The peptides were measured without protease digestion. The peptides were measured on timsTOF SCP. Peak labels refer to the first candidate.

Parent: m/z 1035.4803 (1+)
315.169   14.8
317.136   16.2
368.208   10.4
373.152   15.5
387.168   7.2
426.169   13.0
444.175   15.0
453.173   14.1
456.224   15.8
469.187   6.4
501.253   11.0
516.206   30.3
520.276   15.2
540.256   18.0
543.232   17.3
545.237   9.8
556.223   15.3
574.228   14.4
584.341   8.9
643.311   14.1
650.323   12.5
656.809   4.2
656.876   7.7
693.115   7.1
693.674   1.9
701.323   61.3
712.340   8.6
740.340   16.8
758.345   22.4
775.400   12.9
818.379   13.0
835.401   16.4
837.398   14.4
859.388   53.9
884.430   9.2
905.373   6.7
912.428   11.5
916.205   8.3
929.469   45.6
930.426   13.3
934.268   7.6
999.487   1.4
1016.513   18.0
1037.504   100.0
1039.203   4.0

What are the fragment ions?
b6+ = 701.323; b8+ = 859.388; b4+ = 516.206; b7+ = 758.345; b7-H2O+ = 740.340; y8+ = 835.401; WEG internal = 373.152; y6+ = 520.276; EGK internal = 315.169; b9+ = 930.426; y8-NH3+ = 818.379; b9-H2O+ = 912.428; b3+ = 387.168

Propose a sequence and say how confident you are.
AEWEGKGTAS
How sure: confident

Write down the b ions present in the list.
b3, b4, b6, b7, b8 and b9.